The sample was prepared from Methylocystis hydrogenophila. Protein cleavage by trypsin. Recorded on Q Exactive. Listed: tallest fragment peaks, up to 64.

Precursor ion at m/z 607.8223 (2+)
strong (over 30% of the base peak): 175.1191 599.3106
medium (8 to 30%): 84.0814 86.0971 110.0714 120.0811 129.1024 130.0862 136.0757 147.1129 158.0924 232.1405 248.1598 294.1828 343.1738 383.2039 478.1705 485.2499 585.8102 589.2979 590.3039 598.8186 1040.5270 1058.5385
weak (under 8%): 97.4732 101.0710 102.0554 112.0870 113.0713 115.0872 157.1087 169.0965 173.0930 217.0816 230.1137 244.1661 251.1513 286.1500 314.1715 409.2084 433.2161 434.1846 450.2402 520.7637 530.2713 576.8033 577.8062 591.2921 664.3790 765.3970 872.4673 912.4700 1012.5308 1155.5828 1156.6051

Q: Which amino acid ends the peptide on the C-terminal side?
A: Arginine, i.e. R.

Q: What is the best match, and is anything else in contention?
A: RGEAHTLFGAR [0.99]

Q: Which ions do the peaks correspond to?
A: 86.0971 immonium L/I; 102.0554 immonium E; 110.0714 immonium H; 112.0870 immonium R-NH3; 120.0811 immonium F; 157.1087 y1-H2O; 158.0924 y1-NH3; 175.1191 y1; 286.1500 y3-NH3; 343.1738 b3; 383.2039 b7++; 433.2161 y4-NH3; 450.2402 y4; 485.2499 b9++; 520.7637 b10++; 598.8186 parent-H2O++; 599.3106 parent-NH3++; 664.3790 y6; 765.3970 b7; 872.4673 y8; 912.4700 b8; 1012.5308 a10; 1040.5270 b10; 1058.5385 y10

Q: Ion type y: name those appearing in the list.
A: y1, y4, y6, y8 and y10.